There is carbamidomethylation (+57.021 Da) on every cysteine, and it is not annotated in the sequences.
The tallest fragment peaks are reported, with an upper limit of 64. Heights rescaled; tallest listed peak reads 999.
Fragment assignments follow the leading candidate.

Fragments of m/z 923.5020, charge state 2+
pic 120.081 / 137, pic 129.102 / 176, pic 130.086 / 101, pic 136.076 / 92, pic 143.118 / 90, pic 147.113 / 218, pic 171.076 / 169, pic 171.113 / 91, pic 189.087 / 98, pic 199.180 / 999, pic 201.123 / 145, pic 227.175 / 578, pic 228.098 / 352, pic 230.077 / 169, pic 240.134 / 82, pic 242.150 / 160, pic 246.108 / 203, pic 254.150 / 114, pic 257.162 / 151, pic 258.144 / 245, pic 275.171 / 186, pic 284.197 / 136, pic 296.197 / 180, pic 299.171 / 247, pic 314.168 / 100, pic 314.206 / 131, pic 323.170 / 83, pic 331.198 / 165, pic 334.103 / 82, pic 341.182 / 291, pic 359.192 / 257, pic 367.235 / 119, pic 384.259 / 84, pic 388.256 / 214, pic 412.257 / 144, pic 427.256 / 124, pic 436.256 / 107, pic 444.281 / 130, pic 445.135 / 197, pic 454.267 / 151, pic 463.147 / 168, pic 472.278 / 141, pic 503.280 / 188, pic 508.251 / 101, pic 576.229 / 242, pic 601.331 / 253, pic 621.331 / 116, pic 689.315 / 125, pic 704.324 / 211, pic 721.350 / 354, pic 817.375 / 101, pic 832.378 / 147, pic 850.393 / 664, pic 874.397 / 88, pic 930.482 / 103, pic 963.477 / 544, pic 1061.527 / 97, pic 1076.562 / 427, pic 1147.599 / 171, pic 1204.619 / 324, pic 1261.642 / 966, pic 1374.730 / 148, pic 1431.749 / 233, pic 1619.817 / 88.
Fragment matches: 147.113 is y1; 275.171 is y2; 388.256 is y3; 503.280 is y4; 721.350 is y5; 850.393 is y6; 963.477 is y7; 1076.562 is y8; 1147.599 is y9; 1204.619 is y10; 1261.642 is y11; 1374.730 is y12; 1431.749 is y13; 1619.817 is y15; 227.175 is b2; 314.206 is b3; 472.278 is b5; 129.102 is y1-H2O; 130.086 is y1-NH3; 257.162 is y2-H2O; 258.144 is y2-NH3; 704.324 is y5-NH3; 832.378 is y6-H2O; 296.197 is b3-H2O; 454.267 is b5-H2O; 199.180 is a2; 444.281 is a5; 143.118 is internal-GL-CO; 171.076 is internal-ST-H2O; 171.113 is internal-GL; 189.087 is internal-ST; 201.123 is internal-LS; 228.098 is internal-STG-H2O; 242.150 is internal-LQ; 246.108 is internal-STG; 299.171 is internal-LGGA; 334.103 is internal-W(diox)D; 359.192 is internal-LSTG; 427.256 is internal-ALIE; 445.135 is internal-EW(diox)D-H2O; 463.147 is internal-EW(diox)D; 576.229 is internal-IEW(diox)D
Possible sequences:
1) LLSTGLGGALIEW(diox)DLQK - 90%
Calculated mass: 1844.9884 Da
Precursor error: +0.6 ppm
Intensity explained: 79%
Neutral mass: 1844.989 Da

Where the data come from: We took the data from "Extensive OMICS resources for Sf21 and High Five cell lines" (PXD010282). The study covers Spodoptera frugiperda and Trichoplusia ni. Conditions of this sample: strain: Sf21; material: cells; extract: tryptic peptides, high pH reversed-phase prefractionated; method: MaxQuant Andromeda peak list, HCD FTMS. Proteins were cut into peptides with trypsin. These are deconvoluted peaks, so an ion of higher charge, the precursor included, can appear at its 1+ m/z.